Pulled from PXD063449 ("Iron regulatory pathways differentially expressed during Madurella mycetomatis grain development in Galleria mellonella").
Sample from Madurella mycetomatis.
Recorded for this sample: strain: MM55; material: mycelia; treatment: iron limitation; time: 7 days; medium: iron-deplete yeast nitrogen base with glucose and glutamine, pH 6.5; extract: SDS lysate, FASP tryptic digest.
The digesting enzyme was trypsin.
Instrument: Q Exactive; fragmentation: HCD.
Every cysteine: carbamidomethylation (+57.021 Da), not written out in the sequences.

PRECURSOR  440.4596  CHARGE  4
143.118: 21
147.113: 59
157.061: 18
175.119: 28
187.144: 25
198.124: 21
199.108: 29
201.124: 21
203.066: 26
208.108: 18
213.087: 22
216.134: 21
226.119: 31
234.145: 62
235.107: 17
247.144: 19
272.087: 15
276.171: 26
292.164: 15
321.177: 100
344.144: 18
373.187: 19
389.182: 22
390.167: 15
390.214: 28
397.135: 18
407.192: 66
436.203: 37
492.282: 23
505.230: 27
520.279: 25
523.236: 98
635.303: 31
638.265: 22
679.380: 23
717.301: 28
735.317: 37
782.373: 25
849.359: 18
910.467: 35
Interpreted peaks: y1 +K at 147.11, y2 +S at 234.15, y3 +S at 321.18, y4 +D at 436.20, y5 +S at 523.24, y6 +D at 638.27, y7 +P at 735.32, y8 +N at 849.36, b2 +KY at 292.16, b3 +D at 407.19, b4 +L at 520.28, b5 +D at 635.30, b6 +F at 782.37, b7 +K at 910.47, y2-H2O at 216.13, y5-H2O at 505.23, y7-H2O at 717.30, b3-H2O at 389.18, b3-NH3 at 390.17, a4 at 492.28, DS internal at 203.07, PD internal at 213.09, FK internal at 276.17, DLD internal at 344.14, FKN internal at 390.21
Best candidate: KYDLDFKNPDSDSSK 0.99
Modified residues: none; Formula: C76H115N19O29; Calculated monoisotopic mass: 1757.8108 Da; Precursor error: -0.9 ppm; Intensity explained: 73%; Bond coverage: 13 of 14; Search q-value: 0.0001; Protein: Enolase (MMYC01_204193, A0A175W3F4); Position in protein: 259-273; Species: Madurella mycetomatis; Observed mass: 1757.809 Da